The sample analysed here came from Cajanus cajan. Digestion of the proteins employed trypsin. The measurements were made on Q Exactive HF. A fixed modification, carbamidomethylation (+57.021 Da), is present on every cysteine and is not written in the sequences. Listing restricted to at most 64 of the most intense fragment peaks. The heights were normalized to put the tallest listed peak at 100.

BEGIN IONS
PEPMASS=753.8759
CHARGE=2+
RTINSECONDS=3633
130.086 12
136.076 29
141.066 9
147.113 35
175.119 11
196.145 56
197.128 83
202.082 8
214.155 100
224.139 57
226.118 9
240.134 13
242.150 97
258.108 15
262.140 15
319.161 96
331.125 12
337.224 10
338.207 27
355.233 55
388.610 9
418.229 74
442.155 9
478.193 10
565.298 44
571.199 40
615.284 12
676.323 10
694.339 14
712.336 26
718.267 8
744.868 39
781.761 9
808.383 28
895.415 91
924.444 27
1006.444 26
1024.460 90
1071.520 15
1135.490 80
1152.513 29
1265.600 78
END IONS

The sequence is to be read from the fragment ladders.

The uncharged mass of the precursor at m/z 753.8759 (2+) is 1505.737 Da.

Starting from water plus a proton (19.018), the y series reads from the C-terminus:
y1 147.113: +128.095 = K
y2 262.140: +115.027 = D
y3 319.161: +57.021 = G
y4 418.229: +99.068 = V
y5 565.298: +147.069 = F
y6 694.339: +129.041 = E
y7 808.383: +114.044 = N
y8 895.415: +87.032 = S
y9 1024.460: +129.045 = E
y10 1152.513: +128.053 = Q
y11 1265.600: +113.087 = L/I
MH+ exceeds the last y ion by 241.14, corresponding to possibly L/I + Q

b ladder as read from the N-terminus, with a proton (1.007) as the base:
b2 242.150: +241.143 = possibly L/I + Q
b3 355.233: +113.083 = L/I

Combined: <gap 241.143>LQESNEFVGDK. These steps give only the mass of each gap. L stands for leucine or isoleucine, which have the same mass.

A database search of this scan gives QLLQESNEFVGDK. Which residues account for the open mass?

241.143: QL, 241.143 by calculation
Calculated mass 1505.736 Da; observed 1505.737 Da.

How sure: near certain
Explained peaks:
130.09 y1-NH3
147.11 y1
202.08 SN internal
214.16 a2
224.14 b2-H2O
242.15 b2
258.11 QE internal
262.14 y2
319.16 y3
331.13 ESN internal
337.22 b3-H2O
338.21 b3-NH3
355.23 b3
418.23 y4
478.19 SNEF internal
565.30 y5
676.32 y6-H2O
694.34 y6
744.87 precursor-H2O^2+
808.38 y7
895.42 y8
924.44 b8-H2O
1006.44 y9-H2O
1024.46 y9
1135.49 y10-NH3
1152.51 y10
1265.60 y11